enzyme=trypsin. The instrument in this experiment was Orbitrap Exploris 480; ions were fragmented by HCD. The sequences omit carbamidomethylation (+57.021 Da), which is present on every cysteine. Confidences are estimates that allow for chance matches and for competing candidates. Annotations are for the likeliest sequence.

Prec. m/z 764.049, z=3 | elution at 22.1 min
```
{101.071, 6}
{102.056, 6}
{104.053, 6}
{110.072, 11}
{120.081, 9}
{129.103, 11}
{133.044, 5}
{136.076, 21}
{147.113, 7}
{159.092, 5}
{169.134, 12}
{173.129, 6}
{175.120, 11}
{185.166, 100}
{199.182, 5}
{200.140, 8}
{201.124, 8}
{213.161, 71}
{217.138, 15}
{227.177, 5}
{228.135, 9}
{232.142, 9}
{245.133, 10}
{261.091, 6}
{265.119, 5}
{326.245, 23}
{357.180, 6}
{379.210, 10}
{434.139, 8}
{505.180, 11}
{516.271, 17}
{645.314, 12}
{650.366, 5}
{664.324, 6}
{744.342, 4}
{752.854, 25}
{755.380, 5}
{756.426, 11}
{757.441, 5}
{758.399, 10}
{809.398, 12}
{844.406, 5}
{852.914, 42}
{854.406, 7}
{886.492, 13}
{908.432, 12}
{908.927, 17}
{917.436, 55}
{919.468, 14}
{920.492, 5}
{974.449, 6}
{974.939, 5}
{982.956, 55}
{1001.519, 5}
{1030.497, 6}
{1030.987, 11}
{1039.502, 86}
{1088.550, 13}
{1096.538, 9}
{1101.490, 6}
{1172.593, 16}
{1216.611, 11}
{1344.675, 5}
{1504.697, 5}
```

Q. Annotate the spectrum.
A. 101.071 [imm. Q]; 102.056 [imm. E]; 104.053 [imm. M]; 110.072 [imm. H]; 120.081 [imm. F]; 133.044 [imm. C(cam)]; 173.129 [int(SL-28)]; 175.120 [y1]; 185.166 [a2]; 199.182 [int(IL-28)]; 201.124 [int(SL)]; 213.161 [b2]; 217.138 [int(LM-28)]; 227.177 [int(IL)]; 232.142 [y2]; 245.133 [int(LM)]; 261.091 [int(ME)]; 326.245 [b3]; 379.210 [y3]; 516.271 [y4]; 645.314 [y5]; 664.324 [y11-17^2]; 744.342 [y12-17^2]; 752.854 [y12^2]; 758.399 [y6]; 809.398 [y13^2]; 844.406 [y14-17^2]; 852.914 [y14^2]; 886.492 [y7]; 908.432 [y15-18^2]; 908.927 [y15-17^2]; 917.436 [y15^2]; 974.449 [y16-17^2]; 982.956 [y16^2]; 1001.519 [y8]; 1030.497 [y17-18^2]; 1030.987 [y17-17^2]; 1039.502 [y17^2]; 1088.550 [y9]; 1216.611 [y10]; 1344.675 [y11]; 1504.697 [y12]

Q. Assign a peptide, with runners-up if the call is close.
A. VILMESLCQQSDKLEHFGR [high, 99%]

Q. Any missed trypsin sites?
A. 1 (after K13).

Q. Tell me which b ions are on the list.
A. b2 and b3.

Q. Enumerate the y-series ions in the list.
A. y1, y2, y3, y4, y5, y6, y7, y8, y9, y10, y11, y12, y13, y14, y15, y16 and y17.